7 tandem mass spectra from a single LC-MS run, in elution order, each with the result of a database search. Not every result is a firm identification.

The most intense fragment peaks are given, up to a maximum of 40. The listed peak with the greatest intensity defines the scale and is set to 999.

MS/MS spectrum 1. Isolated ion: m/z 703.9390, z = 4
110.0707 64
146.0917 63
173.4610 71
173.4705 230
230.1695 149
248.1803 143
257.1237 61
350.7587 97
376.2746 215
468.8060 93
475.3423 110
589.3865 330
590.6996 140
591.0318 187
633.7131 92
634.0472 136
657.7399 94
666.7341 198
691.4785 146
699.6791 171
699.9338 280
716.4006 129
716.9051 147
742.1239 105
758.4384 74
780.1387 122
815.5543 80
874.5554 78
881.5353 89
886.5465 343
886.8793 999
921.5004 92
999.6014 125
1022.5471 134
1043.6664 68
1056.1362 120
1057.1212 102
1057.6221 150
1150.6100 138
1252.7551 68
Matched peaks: intact tag = 230.17 | b_2++ = 350.76 | y_1 = 376.27 | y_2 = 475.34 | y_3 = 589.39 | b_11+++ = 633.71 | b_11+++ 13C = 634.05 | b_12+++ = 666.73 | b_6++ = 691.48 | precursor-NH3++++ = 699.68 | precursor-NH3++++ 13C = 699.93 | y_11++ = 716.40 | y_11++ 13C = 716.91 | b_14+++ = 742.12 | b_15+++ = 780.14 | y_5 = 815.55 | b_10++ = 874.56 | b_12++ = 999.60 | b_13++ = 1056.14 | y_15++ = 1057.12 | y_15++ 13C = 1057.62
Candidate sequences: {"(tmt)-K(tmt)IPVQK(tmt)PGPDEVLINVK(tmt), carrying a sodium ion in place of a proton (+21.982 Da) at an undetermined site": 0.90}

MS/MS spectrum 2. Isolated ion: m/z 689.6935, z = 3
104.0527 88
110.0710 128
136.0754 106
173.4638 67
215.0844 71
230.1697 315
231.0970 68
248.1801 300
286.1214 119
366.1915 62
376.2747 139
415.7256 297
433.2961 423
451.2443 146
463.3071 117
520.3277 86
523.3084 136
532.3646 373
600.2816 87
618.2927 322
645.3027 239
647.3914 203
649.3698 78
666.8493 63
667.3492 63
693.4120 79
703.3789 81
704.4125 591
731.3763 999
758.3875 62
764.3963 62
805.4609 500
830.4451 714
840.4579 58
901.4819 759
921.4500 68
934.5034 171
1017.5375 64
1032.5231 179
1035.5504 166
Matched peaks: -
Candidate sequences: no peptide assigned

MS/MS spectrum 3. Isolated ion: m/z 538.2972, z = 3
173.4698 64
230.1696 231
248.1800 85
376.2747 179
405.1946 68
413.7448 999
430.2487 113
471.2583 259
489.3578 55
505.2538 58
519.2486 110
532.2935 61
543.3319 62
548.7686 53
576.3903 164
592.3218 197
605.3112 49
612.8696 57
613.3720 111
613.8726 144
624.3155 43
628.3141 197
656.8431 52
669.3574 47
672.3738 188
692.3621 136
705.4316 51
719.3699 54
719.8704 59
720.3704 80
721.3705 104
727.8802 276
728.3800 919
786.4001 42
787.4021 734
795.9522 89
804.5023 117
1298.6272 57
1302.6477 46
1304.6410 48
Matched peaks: intact tag = 230.17 | y_1 = 376.27 | b_2 = 430.25 | y_6++ = 471.26 | y_2 = 489.36 | precursor-H2O+++ = 532.29 | b_3 = 543.33 | y_3 = 576.39 | y_8++ = 592.32 | y_9++ = 656.84 | b_4 = 672.37 | y_4 = 705.43 | y_5 = 804.50
Candidate sequences: {"(tmt)-AELEDVESLK(tmt) plus a sodium ion in place of a proton (+21.982 Da), site not determined": 0.90}

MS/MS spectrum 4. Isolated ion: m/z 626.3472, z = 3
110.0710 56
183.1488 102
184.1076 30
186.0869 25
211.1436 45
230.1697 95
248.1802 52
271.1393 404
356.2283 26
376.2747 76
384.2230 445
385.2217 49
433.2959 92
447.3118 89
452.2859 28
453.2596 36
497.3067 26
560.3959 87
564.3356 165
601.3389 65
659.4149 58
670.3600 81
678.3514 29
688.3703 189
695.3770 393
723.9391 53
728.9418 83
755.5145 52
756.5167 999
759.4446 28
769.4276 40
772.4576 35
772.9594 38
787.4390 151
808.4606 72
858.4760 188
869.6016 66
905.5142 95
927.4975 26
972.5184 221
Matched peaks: intact tag = 230.17 | y_1 = 376.27 | y_5++ = 453.26 | y_2 = 564.34 | b_3 = 601.34 | b_4-H2O = 670.36 | y_3-NH3 = 678.35 | b_4 = 688.37 | y_3 = 695.38 | a_5 = 759.44 | b_5-H2O = 769.43 | b_5 = 787.44 | y_4 = 808.46 | b_6 = 858.48 | y_5 = 905.51 | b_7 = 972.52
Candidate sequences: {"(tmt)-ELESVANPIMM(cam)K(tmt)": 0.75, "another sequence or form": 0.25}

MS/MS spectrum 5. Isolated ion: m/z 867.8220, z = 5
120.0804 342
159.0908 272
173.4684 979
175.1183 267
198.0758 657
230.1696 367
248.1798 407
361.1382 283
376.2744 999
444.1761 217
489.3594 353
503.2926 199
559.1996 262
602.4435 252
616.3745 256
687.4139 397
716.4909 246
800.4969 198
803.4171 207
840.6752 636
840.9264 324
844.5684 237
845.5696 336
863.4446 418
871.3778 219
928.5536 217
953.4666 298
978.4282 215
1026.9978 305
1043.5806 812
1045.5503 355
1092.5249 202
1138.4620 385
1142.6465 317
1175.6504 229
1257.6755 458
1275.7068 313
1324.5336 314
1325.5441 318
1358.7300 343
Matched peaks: immonium F = 120.08 | y_1 = 175.12 | intact tag = 230.17 | b_4 = 716.49 | y_12++ = 803.42 | y_15++ = 953.47 | y_16++ = 1027.00 | y_17++ = 1092.52 | b_9 = 1175.65
Candidate sequences: {"(tmt)-IIFLGDGTEVLTDSDDTEMFDNAEEDK(tmt)DLASQVSR picked at isotope +1": 0.60, "another sequence or form": 0.40}

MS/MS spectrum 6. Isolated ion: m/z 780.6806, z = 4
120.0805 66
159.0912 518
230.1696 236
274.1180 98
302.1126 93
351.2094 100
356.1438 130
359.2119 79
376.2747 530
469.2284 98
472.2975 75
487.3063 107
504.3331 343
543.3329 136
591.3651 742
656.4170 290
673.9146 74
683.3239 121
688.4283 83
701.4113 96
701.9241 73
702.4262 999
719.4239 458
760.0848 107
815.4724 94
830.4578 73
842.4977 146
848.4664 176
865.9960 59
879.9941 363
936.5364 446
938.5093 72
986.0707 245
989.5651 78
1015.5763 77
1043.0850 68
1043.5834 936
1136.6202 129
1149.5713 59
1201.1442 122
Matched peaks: immonium F = 120.08 | immonium W = 159.09 | intact tag = 230.17 | int. DW-CO = 274.12 | int. DW = 302.11 | y_4-H2O++ = 351.21 | b_1 = 359.21 | y_1 = 376.27 | b_2 = 472.30 | y_2-NH3 = 487.31 | y_2 = 504.33 | b_3 = 543.33 | y_3 = 591.37 | b_4 = 656.42 | b_7++ = 673.91 | y_4-H2O = 701.41 | y_4 = 719.42 | b_9++ = 815.47 | y_5-H2O = 830.46 | b_5 = 842.50 | y_5 = 848.47 | b_10++ = 879.99 | b_11++ = 936.54 | b_12++ = 986.07 | b_6 = 989.57 | b_13++ = 1043.58 | b_14++ = 1136.62 | y_7 = 1149.57 | b_15++ = 1201.14
Candidate sequences: {"(tmt)-EIALWFK(tmt)PE(cam)ELVDWEQSQK(tmt)": 0.65, "(tmt)-EIALWFK(tmt)PEE(cam)LVDWEQSQK(tmt)": 0.10, "another sequence or form": 0.25}

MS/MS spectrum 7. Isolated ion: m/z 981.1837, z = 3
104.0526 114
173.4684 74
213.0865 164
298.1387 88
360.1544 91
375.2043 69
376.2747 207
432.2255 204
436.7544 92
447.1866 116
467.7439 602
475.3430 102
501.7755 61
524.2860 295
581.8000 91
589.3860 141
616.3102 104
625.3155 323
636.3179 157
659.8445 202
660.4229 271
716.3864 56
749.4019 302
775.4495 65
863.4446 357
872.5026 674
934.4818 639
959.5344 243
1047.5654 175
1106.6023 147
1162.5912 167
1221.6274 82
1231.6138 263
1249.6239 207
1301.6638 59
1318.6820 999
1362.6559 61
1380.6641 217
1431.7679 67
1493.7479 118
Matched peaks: immonium M = 104.05 | int. PD = 213.09 | int. PDF = 360.15 | y_1 = 376.27 | y_6++ = 436.75 | int. PDFS = 447.19 | y_2 = 475.34 | y_3 = 589.39 | b_3 = 636.32 | y_10++ = 659.84 | y_4 = 660.42 | y_11++ = 716.39 | b_4 = 749.40 | y_5 = 775.45 | b_5 = 863.44 | y_6 = 872.50 | b_6 = 934.48 | y_7 = 959.53 | b_7 = 1047.57 | y_8 = 1106.60 | b_8 = 1162.59 | y_9 = 1221.63 | b_9-H2O = 1231.61 | b_9 = 1249.62 | y_10-NH3 = 1301.66 | y_10 = 1318.68 | y_11 = 1431.77
Candidate sequences: {"(tmt)-QDYLNALDSM(ox)IIPDFSPDANVK(tmt) picked at isotope +1": 0.90}
Intensity explained: 73%
Stretches of unproven order: Q1-Y3, M10-I11

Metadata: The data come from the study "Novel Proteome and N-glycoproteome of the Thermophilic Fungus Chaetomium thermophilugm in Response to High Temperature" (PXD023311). Sample source (organism): Thermochaetoides thermophila. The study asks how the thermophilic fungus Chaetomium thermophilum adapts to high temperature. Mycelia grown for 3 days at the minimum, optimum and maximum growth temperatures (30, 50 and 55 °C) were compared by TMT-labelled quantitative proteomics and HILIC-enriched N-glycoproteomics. Recorded for this sample: strain: CGMCC 3.17990; material: mycelium; medium: CCM medium; time: 3 days growth; temperature: 30, 50 and 55 °C mixed in one TMT set; fraction: 3. For digestion, trypsin was used. For these measurements the instrument was Q Exactive Plus and fragmentation was done by HCD.